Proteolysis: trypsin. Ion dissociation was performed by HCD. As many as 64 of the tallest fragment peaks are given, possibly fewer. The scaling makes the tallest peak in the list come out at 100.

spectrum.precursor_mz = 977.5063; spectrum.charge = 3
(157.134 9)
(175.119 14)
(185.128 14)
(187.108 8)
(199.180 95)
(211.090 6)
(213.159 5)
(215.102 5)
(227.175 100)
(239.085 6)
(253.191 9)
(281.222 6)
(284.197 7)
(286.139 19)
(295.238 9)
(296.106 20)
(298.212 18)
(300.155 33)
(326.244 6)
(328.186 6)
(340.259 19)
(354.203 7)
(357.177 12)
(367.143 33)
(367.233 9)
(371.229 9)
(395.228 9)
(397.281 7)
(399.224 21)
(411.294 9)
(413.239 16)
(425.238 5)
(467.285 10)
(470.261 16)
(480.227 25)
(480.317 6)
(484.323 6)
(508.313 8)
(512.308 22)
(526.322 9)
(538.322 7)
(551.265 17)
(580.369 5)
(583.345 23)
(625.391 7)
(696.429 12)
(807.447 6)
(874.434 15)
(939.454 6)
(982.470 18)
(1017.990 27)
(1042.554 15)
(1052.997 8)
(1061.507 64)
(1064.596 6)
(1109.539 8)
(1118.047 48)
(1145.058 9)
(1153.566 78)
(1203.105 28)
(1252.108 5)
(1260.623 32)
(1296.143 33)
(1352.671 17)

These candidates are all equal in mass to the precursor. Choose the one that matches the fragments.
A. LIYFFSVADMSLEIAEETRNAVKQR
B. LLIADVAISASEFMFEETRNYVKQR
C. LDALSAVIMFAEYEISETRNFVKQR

Option B: LLIADVAISASEFMFEETRNYVKQR. Matched b and y ion counts: 3 for A, 19 for B and 3 for C.

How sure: 99%
Marked peaks:
227.175  b2
199.180  a2
1153.566  y19^2+
1061.507  y17^2+
1118.047  y18^2+
1296.143  y22^2+
300.155  internal IAD
1260.623  y21^2+
1203.105  y20^2+
1017.990  y16^2+
399.224  internal IADV
286.139  internal ADV
340.259  b3
982.470  y15^2+
298.212  internal LIA
1352.671  y23^2+
413.239  internal LIAD
874.434  y13^2+
185.128  internal IA
175.119  y1
696.429  b7
357.177  internal ADVA
371.229  internal VAIS
1145.058  y19-NH3^2+
526.322  b5
411.294  b4
157.134  internal IA-CO
1109.539  y18-NH3^2+
187.108  internal DV-CO
508.313  b5-H2O
1052.997  y17-NH3^2+
625.391  b6
284.197  internal VAI
1064.596  y8
807.447  y6
215.102  internal DV
1252.108  y21-NH3^2+